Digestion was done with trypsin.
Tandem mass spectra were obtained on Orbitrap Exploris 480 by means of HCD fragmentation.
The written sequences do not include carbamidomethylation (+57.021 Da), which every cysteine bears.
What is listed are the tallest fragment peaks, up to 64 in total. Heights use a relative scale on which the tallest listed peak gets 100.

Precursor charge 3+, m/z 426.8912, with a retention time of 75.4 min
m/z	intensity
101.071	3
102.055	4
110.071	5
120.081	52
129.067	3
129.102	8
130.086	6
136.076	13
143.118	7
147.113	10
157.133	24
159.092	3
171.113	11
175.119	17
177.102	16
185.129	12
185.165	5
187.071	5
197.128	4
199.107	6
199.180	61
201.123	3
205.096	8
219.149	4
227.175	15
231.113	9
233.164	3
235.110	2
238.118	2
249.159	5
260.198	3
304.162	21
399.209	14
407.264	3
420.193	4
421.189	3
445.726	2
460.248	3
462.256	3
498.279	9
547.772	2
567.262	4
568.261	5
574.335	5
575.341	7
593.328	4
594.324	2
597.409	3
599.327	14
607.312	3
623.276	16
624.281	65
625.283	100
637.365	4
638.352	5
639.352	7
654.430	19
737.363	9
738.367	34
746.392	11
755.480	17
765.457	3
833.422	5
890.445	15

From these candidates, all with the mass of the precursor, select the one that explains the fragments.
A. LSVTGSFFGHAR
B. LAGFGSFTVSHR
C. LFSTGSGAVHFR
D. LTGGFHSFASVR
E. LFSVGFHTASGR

B
For the b and y ions, the match counts are 2 for A, 10 for B, 1 for C, 1 for D and 1 for E.

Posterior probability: 0.99
Labelled peaks:
y1 175.119
y3 399.209
y4 498.279
y5 599.327
y6 746.392
y7 833.422
y8 890.445
y8 2+ 445.726
y10 2+ 547.772
b2 185.129
a2 157.133
H immonium 110.071
F immonium 120.081